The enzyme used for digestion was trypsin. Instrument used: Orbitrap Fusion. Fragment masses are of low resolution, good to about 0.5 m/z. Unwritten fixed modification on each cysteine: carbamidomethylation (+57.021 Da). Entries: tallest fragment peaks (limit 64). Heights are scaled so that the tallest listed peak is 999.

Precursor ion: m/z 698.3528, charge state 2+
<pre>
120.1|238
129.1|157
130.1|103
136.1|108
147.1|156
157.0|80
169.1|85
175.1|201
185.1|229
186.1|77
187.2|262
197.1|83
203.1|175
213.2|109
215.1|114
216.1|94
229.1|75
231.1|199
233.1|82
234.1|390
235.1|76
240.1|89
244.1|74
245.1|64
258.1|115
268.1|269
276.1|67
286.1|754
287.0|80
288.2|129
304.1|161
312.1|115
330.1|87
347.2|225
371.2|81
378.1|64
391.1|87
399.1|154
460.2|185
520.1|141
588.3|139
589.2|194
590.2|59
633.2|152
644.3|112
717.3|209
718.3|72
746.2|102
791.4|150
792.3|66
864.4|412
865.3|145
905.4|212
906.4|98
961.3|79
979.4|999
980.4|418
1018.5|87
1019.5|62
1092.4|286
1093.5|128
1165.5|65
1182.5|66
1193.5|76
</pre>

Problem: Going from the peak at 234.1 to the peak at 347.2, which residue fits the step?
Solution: A difference of 113.1 is observed; it matches leucine or isoleucine (L/I), residue mass 113.1.

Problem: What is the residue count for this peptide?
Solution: It contains 12 residues.

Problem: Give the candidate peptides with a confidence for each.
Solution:
* DSTLDFQELLSK, 99%

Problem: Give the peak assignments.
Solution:
  147.1 y1 +K
  234.1 y2 +S
  347.2 y3 +L
  460.2 y4 +L
  589.2 y5 +E
  717.3 y6 +Q
  864.4 y7 +F
  979.4 y8 +D
  1092.4 y9 +L
  1193.5 y10 +T
  203.1 b2 +DS
  304.1 b3 +T
  129.1 y1-H2O
  330.1 y3-NH3
  961.3 y8-H2O
  185.1 b2-H2O
  286.1 b3-H2O
  399.1 b4-H2O
  175.1 a2
  276.1 a3
  120.1 F immonium
  590.2 y5 isotope
  718.3 y6 isotope
  865.3 y7 isotope
  980.4 y8 isotope
  1093.5 y9 isotope

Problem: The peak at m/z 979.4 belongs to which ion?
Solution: The ion at m/z 979.4 is y8, corresponding to the last 8 residues (DFQELLSK), charge 1+.